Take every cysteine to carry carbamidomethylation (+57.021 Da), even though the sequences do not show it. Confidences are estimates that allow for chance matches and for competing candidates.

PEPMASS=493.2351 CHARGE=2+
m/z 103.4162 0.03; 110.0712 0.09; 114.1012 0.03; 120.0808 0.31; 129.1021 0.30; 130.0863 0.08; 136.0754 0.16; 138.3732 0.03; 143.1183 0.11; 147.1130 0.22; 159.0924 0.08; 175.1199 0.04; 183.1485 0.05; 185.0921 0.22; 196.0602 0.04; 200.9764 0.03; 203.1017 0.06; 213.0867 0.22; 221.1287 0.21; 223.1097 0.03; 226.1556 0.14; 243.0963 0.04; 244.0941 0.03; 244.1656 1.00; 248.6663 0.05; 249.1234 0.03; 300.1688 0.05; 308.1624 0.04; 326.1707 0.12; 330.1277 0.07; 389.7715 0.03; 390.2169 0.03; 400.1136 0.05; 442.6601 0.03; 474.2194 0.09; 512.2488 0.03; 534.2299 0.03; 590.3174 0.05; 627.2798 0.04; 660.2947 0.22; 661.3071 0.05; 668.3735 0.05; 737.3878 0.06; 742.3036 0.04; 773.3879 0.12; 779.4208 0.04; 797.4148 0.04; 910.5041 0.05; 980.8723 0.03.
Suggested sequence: DPLWDDPK (confidence 99%)
PTMs: none; Chemical formula: C45H64N10O15; Calculated monoisotopic mass: 984.4553 Da; Mass error: +0.4 ppm; Protein: Phosphoenolpyruvate carboxykinase [GTP] (RvY_07719-1, A0A1D1VCM3); Protein positions: 464-471
Assigned peaks: 129.1021: y1-H2O, 130.0863: y1-NH3, 147.1130: y1, 159.0924: imm. W, 185.0921: a2, 213.0867: b2, 226.1556: y2-H2O, 244.1656: y2, 300.1688: internal-LW, 308.1624: b3-H2O, 326.1707: b3, 474.2194: y4, 512.2488: b4, 627.2798: b5, 660.2947: y5, 742.3036: b6, 773.3879: y6

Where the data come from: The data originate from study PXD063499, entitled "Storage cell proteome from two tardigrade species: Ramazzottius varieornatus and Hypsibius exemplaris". Species in the dataset: Ramazzottius varieornatus and Hypsibius exemplaris. Protease for the digest: trypsin. Instrument: Orbitrap Exploris 480, HCD.